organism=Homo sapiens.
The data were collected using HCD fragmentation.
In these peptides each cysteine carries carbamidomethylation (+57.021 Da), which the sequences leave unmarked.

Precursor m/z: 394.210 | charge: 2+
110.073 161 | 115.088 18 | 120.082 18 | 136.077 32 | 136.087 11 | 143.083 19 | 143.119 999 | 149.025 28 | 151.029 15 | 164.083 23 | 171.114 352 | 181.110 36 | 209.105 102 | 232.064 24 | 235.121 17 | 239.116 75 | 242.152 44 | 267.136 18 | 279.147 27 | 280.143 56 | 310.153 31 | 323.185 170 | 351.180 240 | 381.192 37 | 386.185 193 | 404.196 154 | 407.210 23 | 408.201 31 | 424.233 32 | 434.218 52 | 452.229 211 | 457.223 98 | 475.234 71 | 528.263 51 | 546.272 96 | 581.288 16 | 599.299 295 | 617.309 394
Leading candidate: AVAAAHTF
Estimated probability: 99%
Mods: none; Chemical formula: C36H54N10O10; Theoretical neutral mass: 786.4024 Da; Intensity explained: 83%; Bonds covered: 5 of 7; Protein: Prolyl 3-hydroxylase 1 (P3H1, Q32P28); Location: 162-169; Precursor neutral mass: 786.405 Da; Stretches of unproven order: A1-V2, T7-F8
Peak assignments:
- a2, 143.119
- y6, 617.309
- b2, 171.114
- y6-H2O, 599.299
- int. AAAH, 351.180
- y3-H2O, 386.185
- imm. H, 110.073
- y3, 404.196
- int. AH, 209.105
- y4-H2O, 457.223
- y5, 546.272
- int. HT, 239.116
- y4, 475.234
- int. AAH, 280.143
- y5-H2O, 528.263
- b3, 242.152
- int. AAHT, 381.192
- int. AH-CO, 181.110
- int. AHT, 310.153
- int. AA, 143.083
- imm. F, 120.082
- y2, 267.136
- int. AA-CO, 115.088